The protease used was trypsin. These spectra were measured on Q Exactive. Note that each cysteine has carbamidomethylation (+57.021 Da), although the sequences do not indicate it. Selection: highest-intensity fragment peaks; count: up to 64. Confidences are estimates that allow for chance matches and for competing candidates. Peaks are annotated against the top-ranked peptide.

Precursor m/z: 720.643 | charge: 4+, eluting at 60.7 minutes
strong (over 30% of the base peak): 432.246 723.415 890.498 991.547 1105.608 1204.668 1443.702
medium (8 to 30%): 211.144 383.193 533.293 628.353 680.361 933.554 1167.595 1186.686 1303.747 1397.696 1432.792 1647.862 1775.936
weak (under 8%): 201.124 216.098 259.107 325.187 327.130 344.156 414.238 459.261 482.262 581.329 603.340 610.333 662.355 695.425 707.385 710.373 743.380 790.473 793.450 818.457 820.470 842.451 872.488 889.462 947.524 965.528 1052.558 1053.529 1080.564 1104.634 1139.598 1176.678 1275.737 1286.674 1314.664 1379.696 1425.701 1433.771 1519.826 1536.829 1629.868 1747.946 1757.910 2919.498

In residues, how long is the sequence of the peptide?
Peptide length = 27 residues.

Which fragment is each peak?
890.498 (y8), 991.547 (y9), 1105.608 (b11), 1204.668 (b12), 432.246 (y4), 723.415 (b7), 1303.747 (b13), 1432.792 (b14), 680.361 (y6), 1775.936 (b17), 211.144 (IP internal), 383.193 (PIGD internal), 1647.862 (b16), 533.293 (y5), 933.554 (b9), 1176.678 (a12), 793.450 (y7), 1519.826 (b15), 1629.868 (b16-H2O), 1104.634 (y10), 581.329 (PIGDVV internal), 872.488 (y8-H2O), 216.098 (SQ internal), 414.238 (y4-H2O), 482.262 (PIGDV internal), 820.470 (b8), 662.355 (y6-H2O), 459.261 (TPIF internal), 695.425 (a7), 201.124 (TV internal), 1757.910 (b17-H2O), 1275.737 (a13), 344.156 (SQQ internal), 610.333 (b6), 1747.946 (a17)

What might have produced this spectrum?
SKTVHGIPIGDVVESQQITPIFTPSTK (confidence 99%)